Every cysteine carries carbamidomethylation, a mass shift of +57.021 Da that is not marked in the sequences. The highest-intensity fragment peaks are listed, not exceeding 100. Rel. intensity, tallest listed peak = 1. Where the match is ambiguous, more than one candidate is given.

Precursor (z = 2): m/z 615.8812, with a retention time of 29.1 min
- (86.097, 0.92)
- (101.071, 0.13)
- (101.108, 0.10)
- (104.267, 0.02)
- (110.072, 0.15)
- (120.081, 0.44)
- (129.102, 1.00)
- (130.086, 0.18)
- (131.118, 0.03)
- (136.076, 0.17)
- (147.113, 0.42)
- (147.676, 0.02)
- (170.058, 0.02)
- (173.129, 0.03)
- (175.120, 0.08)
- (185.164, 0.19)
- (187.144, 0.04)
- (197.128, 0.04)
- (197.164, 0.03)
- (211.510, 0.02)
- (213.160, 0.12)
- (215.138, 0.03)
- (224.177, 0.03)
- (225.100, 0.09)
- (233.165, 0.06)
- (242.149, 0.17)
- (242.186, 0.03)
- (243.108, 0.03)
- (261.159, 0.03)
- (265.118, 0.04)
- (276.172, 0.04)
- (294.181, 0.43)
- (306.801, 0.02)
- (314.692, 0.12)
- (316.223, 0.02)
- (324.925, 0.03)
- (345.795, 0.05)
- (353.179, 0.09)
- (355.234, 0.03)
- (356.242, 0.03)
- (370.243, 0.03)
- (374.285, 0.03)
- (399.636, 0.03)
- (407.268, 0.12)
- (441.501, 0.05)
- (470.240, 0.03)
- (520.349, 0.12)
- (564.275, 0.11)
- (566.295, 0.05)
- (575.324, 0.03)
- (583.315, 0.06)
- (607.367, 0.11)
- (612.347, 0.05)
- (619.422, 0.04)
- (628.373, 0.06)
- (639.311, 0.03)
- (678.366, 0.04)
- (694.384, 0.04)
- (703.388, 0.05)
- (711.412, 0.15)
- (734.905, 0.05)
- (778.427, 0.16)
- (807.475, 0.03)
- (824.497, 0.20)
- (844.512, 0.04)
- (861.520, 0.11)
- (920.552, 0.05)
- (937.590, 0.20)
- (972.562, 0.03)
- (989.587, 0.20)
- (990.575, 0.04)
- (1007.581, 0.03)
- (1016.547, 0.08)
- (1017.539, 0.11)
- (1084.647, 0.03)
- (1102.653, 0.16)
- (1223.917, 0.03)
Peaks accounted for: {"y1": 147.113, "y2": 294.181, "y3": 407.268, "y4": 520.349, "y5": 619.422, "y7": 861.520, "y8": 989.587, "y9": 1102.653, "b2": 242.186, "b3": 370.243, "b5": 612.347, "b6": 711.412, "b7": 824.497, "b8": 937.590, "b9": 1084.647, "y1-H2O": 129.102, "y1-NH3": 130.086, "y2-H2O": 276.172, "y8-NH3": 972.562, "b2-H2O": 224.177, "b6-NH3": 694.384, "b7-NH3": 807.475, "b8-NH3": 920.552, "a1": 101.108, "p-NH3^2": 607.367, "int. VL-CO": 185.164, "int. VL": 213.160, "int. LF-CO": 233.165, "int. LQ": 242.149, "int. QN": 243.108, "int. LF": 261.159, "imm L/I": 86.097, "imm Q": 101.071, "imm F": 120.081}
Plausible peptides: {"KLQNQVLLFK": "very high"}
Calculated mass: 1229.7496 Da | Precursor mass error: -1.4 ppm | Explained intensity: 72% | Cleavages seen: 8 of 9 | Protein match: Vacuolar protein sorting-associated protein 8 homolog (VPS8, Q8N3P4) | Position in protein: 994-1003 | Protein's organism: Homo sapiens | Precursor neutral mass: 1229.748 Da

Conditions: The sample was taken from Homo sapiens. Experimental condition: run type: fraction series; strain: MHCC97H; material: cells; health: hepatocellular carcinoma; method: Q Exactive, data-dependent LC-MS/MS; fraction: fraction 17. Acquired with HCD fragmentation.